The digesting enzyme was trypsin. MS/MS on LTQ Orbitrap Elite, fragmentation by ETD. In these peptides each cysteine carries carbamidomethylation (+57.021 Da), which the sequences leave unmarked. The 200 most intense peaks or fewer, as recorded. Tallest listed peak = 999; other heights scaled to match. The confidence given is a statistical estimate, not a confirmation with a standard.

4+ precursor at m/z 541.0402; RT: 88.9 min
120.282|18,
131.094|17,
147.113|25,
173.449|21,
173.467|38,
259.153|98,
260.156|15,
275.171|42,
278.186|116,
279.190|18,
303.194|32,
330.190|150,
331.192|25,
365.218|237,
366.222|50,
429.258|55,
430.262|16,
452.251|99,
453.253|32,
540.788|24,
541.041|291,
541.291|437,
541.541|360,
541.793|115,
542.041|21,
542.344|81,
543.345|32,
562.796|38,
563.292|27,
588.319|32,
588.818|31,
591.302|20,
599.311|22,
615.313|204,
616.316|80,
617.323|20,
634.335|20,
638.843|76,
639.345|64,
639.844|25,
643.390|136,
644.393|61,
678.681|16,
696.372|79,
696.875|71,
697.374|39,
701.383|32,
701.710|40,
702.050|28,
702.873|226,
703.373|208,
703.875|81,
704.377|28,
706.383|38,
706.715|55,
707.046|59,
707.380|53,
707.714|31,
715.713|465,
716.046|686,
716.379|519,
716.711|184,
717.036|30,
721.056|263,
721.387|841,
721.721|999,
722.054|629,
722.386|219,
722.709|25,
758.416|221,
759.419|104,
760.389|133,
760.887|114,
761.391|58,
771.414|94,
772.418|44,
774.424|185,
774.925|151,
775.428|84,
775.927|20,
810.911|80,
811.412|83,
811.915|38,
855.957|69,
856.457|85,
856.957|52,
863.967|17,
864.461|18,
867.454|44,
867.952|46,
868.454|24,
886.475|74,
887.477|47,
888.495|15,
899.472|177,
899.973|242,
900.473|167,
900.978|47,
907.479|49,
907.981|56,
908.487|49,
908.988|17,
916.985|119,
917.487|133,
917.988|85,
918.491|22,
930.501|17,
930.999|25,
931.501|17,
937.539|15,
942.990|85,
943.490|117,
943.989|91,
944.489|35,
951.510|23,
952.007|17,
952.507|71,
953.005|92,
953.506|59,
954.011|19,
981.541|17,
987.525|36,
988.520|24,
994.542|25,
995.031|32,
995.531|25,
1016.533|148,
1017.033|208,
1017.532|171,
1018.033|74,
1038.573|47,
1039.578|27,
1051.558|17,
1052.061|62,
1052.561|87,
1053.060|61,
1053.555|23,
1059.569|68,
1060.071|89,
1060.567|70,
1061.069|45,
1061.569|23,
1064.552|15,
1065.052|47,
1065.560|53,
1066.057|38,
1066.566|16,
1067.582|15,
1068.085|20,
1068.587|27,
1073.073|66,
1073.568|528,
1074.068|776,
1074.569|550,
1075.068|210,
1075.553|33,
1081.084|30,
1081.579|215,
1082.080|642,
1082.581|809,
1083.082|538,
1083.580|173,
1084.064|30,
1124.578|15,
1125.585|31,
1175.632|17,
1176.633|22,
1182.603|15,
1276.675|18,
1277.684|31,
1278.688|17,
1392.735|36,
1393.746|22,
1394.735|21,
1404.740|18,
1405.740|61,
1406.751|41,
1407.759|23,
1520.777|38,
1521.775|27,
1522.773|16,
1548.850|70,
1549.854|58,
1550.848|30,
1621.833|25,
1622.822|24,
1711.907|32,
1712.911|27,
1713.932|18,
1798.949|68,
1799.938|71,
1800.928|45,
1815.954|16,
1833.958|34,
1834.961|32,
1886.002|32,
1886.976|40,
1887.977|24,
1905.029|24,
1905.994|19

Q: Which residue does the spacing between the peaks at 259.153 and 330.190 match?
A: They sit 71.037 apart, and that matches alanine (A) (residue mass 71.037).

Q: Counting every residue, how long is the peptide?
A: It contains 19 residues.

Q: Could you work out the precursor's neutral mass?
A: 2160.132 Da, found by subtracting 1.00728 from the m/z and multiplying the difference by 4.

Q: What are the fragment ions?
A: 147.113 is y1, 275.171 is y2, 1407.759 is y13, 131.094 is z1, 259.153 is z2, 330.190 is z3, 429.258 is z4, 643.390 is z6, 758.416 is z7, 886.475 is z8, 987.525 is z9, 1124.578 is z10, 562.796 is z10++, 591.302 is z11++, 696.372 is z13++, 774.424 is z14++, 855.957 is z15++, 899.472 is z16++, 942.990 is z17++, 278.186 is c2, 365.218 is c3, 452.251 is c4, 615.313 is c5, 771.414 is c6, 1038.573 is c9, 1175.632 is c10, 588.319 is c10++, 1276.675 is c11, 638.843 is c11++, 1404.740 is c12, 760.389 is c13++, 810.911 is c14++, 867.454 is c15++, 916.985 is c16++, 952.507 is c17++, 1016.533 is c18++, 430.262 is z4+H, 644.393 is z6+H, 759.419 is z7+H, 1125.585 is z10+H, 1548.850 is z14+H, 1711.907 is z15+H, 1798.949 is z16+H, 541.041 is p++++, 721.056 is p+++, 260.156 is z2 isotope, 279.190 is c2 isotope, 331.192 is z3 isotope, 366.222 is c3 isotope, 453.253 is c4 isotope, 541.291 is p++++ isotope, 541.541 is p++++ 2nd isotope, 541.793 is p++++ 3rd isotope, 563.292 is z10++ isotope, 588.818 is c10++ isotope, 616.316 is c5 isotope, 617.323 is c5 2nd isotope, 639.345 is c11++ isotope, 639.844 is c11++ 2nd isotope, 696.875 is z13++ isotope, 697.374 is z13++ 2nd isotope, 760.887 is c13++ isotope, 761.391 is c13++ 2nd isotope, 772.418 is c6 isotope, 774.925 is z14++ isotope, 775.428 is z14++ 2nd isotope, 775.927 is z14++ 3rd isotope, 811.412 is c14++ isotope, 811.915 is c14++ 2nd isotope, 856.457 is z15++ isotope, 856.957 is z15++ 2nd isotope, 867.952 is c15++ isotope, 868.454 is c15++ 2nd isotope, 887.477 is z8 isotope, 899.973 is z16++ isotope, 900.473 is z16++ 2nd isotope, 900.978 is z16++ 3rd isotope, 917.487 is c16++ isotope, 917.988 is c16++ 2nd isotope, 918.491 is c16++ 3rd isotope, 943.490 is z17++ isotope, 943.989 is z17++ 2nd isotope, 944.489 is z17++ 3rd isotope, 953.005 is c17++ isotope, 953.506 is c17++ 2nd isotope, 954.011 is c17++ 3rd isotope, 1017.033 is c18++ isotope, 1017.532 is c18++ 2nd isotope, 1018.033 is c18++ 3rd isotope, 1039.578 is c9 isotope, 1176.633 is c10 isotope, 1549.854 is z14+H isotope, 1550.848 is z14+H 2nd isotope, 1712.911 is z15+H isotope, 1799.938 is z16+H isotope, 1800.928 is z16+H 2nd isotope

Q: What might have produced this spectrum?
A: LFSSYRLPGHTQDTLVAQK
Match confidence: 99%
Close rivals: n/a

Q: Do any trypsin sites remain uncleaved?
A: 1 missed: after R6.

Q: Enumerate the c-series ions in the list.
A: c2, c3, c4, c5, c6, c9, c10, c11, c12, c13, c14, c15, c16, c17 and c18.

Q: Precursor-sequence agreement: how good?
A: Error -0.5 ppm vs. calculated m/z 541.0405.